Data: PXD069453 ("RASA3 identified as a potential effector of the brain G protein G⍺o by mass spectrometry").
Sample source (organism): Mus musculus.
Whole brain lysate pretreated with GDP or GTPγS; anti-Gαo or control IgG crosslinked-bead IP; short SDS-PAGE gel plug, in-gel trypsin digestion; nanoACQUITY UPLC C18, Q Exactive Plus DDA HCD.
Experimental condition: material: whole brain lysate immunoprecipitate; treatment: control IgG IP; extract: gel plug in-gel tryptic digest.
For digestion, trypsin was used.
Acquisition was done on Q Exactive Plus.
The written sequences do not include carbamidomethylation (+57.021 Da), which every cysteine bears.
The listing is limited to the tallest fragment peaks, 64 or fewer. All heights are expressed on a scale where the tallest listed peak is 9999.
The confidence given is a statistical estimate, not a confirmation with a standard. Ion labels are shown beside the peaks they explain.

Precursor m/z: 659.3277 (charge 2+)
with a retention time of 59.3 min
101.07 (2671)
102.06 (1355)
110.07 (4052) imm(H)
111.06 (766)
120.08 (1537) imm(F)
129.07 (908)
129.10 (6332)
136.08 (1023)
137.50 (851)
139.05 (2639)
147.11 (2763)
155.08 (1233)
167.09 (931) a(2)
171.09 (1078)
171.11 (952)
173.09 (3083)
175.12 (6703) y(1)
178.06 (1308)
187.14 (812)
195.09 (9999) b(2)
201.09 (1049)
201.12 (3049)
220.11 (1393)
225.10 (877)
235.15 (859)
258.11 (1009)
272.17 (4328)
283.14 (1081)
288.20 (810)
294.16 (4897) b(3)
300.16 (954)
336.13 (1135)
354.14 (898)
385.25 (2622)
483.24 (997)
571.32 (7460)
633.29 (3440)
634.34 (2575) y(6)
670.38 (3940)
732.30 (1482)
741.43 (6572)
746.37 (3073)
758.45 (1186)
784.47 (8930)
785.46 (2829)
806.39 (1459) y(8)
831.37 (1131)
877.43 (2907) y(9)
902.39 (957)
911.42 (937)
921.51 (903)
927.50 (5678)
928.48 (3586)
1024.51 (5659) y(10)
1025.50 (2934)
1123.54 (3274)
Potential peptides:
  GHVFAGDVSSSVR | firm
Modifications: none
Theoretical neutral mass: 1316.6473 Da
Bond coverage: 6 of 12
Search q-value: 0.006
Protein match: Adhesion G protein-coupled receptor L2 (Adgrl2, Q8JZZ7)
Residues: 556-568
Organism: Mus musculus
Precursor neutral mass: 1316.641 Da